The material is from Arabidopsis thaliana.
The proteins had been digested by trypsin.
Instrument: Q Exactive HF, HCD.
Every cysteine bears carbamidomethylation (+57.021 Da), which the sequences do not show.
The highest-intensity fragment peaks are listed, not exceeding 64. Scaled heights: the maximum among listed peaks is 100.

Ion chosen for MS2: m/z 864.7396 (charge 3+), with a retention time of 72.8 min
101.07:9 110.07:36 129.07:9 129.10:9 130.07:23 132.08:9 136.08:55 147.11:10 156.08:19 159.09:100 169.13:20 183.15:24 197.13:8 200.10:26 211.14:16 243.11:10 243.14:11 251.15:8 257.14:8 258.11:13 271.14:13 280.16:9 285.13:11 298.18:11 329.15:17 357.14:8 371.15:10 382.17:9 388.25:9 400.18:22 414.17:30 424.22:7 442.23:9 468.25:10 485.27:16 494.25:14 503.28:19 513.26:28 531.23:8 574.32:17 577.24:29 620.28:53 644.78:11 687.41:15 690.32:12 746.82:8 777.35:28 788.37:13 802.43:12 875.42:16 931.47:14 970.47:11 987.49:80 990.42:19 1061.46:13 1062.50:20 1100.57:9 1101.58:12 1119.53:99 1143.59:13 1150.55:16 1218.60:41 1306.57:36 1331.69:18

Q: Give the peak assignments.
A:
- y1, 156.08
- y2, 243.11
- y4, 414.17
- y5, 577.24
- y6, 690.32
- y7, 777.35
- y9, 987.49
- y9++, 494.25
- y10, 1100.57
- b5, 620.28
- b7, 788.37
- b9, 990.42
- b10, 1061.46
- b10++, 531.23
- b13, 1306.57
- b14++, 746.82
- b13-H2O++, 644.78
- int LP-CO, 183.15
- int LP, 211.14
- int PLS-H2O, 280.16
- int PLS, 298.18
- int PLSLY, 574.32
- immonium Q, 101.07
- immonium H, 110.07
- immonium Y, 136.08
- immonium W, 159.09
- y10 iso1, 1101.58

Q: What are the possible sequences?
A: RGDYQPASDATSGWLPLSLYGNSH, 99%

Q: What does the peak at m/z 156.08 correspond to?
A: m/z: 156.08 | Ion: y1 | Description: the last residue (H), charge 1+

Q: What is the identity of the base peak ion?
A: The peak at m/z 159.09 belongs to immonium W, i.e. the immonium ion of tryptophan.